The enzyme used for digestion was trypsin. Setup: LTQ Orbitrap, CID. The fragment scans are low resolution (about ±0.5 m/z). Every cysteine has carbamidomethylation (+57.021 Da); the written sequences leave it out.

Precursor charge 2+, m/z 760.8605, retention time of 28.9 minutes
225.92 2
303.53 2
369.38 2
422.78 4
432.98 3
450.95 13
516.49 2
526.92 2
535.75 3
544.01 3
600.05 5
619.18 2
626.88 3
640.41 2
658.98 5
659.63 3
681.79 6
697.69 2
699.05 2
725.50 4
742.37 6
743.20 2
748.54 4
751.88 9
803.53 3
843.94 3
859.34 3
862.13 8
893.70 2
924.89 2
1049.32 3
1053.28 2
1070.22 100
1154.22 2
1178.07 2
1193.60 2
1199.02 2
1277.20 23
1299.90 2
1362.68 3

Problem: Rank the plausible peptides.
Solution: ASYEPNSIDGGWPK, near certain, 99%

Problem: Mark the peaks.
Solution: 544.01 [y5]; 658.98 [y6]; 859.34 [y8]; 1070.22 [y10]; 535.75 [y10^2]; 600.05 [y11^2]; 681.79 [y12^2]; 450.95 [b4]; 862.13 [b8]; 1277.20 [b12]; 225.92 [y2-H2O]; 432.98 [b4-H2O]; 422.78 [a4]; 751.88 [precursor-H2O^2]